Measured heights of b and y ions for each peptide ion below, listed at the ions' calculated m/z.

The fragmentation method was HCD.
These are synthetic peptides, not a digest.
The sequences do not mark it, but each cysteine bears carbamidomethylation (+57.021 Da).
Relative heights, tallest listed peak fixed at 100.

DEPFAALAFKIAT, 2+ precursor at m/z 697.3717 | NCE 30
120.066	66	y1
191.103	58	y2
245.077	88	b2
304.187	7	y3
342.130	50	b3
432.282	60	y4
489.198	24	b4
545.782	2	b10++
560.235	45	b5
575.337	100	y11++
579.350	59	y5
631.272	51	b6
650.387	66	y6
744.356	27	b7
763.471	52	y7
815.393	31	b8
834.508	53	y8
905.545	55	y9
962.462	25	b9
1052.614	22	y10
1090.557	6	b10
1149.667	18	y11
1203.641	28	b11
1274.678	7	b12

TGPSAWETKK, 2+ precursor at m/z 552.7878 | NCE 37
147.113	26	y1
159.076	24	b2
256.129	15	b3
275.208	19	y2
376.255	38	y3
425.227	5	y7++
473.753	74	y8++
502.264	28	y9++
505.298	21	y4
600.278	2	b6
691.377	52	y5
729.320	2	b7
762.414	52	y6
849.446	100	y7
946.499	27	y8
1003.521	10	y9

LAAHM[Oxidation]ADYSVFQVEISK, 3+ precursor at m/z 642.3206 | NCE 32
147.113	10	y1
185.128	6	b2
234.145	25	y2
347.229	20	y3
363.666	12	b7++
393.224	7	b4
425.737	13	y7++
445.197	4	b8++
476.271	30	y4
488.713	10	b9++
540.260	9	b5
575.340	52	y5
611.297	6	b6
703.398	42	y6
726.324	29	b7
850.467	100	y7
889.387	22	b8
949.535	17	y8
976.419	31	b9
1036.567	8	y9
1075.488	13	b10
1222.556	2	b11

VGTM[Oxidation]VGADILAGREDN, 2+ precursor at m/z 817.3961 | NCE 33
133.061	2	y1
157.097	5	b2
258.145	13	b3
405.180	35	b4
504.249	8	b5
533.231	5	y4
561.270	1	b6
590.253	28	y5
615.310	1	y12++
632.307	2	b7
661.290	37	y6
688.827	2	y13++
747.334	5	b8
774.374	37	y7
860.418	2	b9
887.458	30	y8
973.502	1	b10
1002.485	30	y9
1073.522	20	y10
1130.544	100	y11
1229.612	36	y12
1376.647	2	y13

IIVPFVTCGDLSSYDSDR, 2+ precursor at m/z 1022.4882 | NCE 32
175.119	18	y1
227.175	100	b2
290.146	2	y2
326.244	9	b3
377.178	31	y3
423.297	1	b4
492.205	7	y4
570.365	6	b5
637.751	2	y11++
655.268	5	y5
669.433	1	b6
688.275	2	y12++
742.300	11	y6
811.344	2	y14++
829.332	22	y7
859.870	40	y15++
909.404	7	y16++
942.416	28	y8
1057.443	7	y9
1114.465	31	y10
1274.495	32	y11
1375.543	69	y12
1474.611	25	y13
1621.680	9	y14
1718.733	45	y15
1817.801	2	y16

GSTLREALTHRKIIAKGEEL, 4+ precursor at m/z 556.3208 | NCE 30
132.102	66	y1
145.061	17	b2
261.145	4	y2
380.216	4	y7++
390.187	2	y3
431.926	5	y11+++
450.925	5	b12+++
465.256	5	b9++
465.609	11	y12+++
488.620	15	b13+++
503.303	6	y13+++
515.294	4	b5
526.314	16	b14+++
526.982	13	y14+++
575.304	6	y5
578.856	4	y10++
592.692	7	b16+++
611.699	6	b17+++
622.030	10	y16+++
644.336	13	b6
646.341	21	y6
647.385	33	y11++
654.713	20	b18+++
659.725	23	y17+++
675.884	16	b12++
693.408	100	y18+++
697.727	73	b19+++
697.909	56	y12++
715.373	29	b7
722.418	7	y19+++
732.426	12	b13++
754.451	15	y13++
759.425	10	y7
828.457	11	b8

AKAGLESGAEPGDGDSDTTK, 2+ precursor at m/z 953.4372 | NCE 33
147.113	6	y1
200.139	13	b2
248.160	9	y2
271.176	7	b3
328.198	3	b4
349.208	13	y3
441.282	7	b5
464.235	4	y4
551.267	22	y5
570.325	11	b6
657.357	5	b7
666.294	2	y6
714.378	5	b8
723.316	31	y7
785.415	10	b9
838.342	6	y8
853.871	3	y18++
895.364	7	y9
914.458	45	b10
917.919	6	y19++
992.417	100	y10
1121.459	11	y11
1183.559	7	b13
1192.496	8	y12
1249.518	15	y13
1336.550	24	y14
1355.607	5	b15
1465.593	9	y15
1557.666	3	b17
1578.677	2	y16
1635.698	4	y17
1706.735	2	y18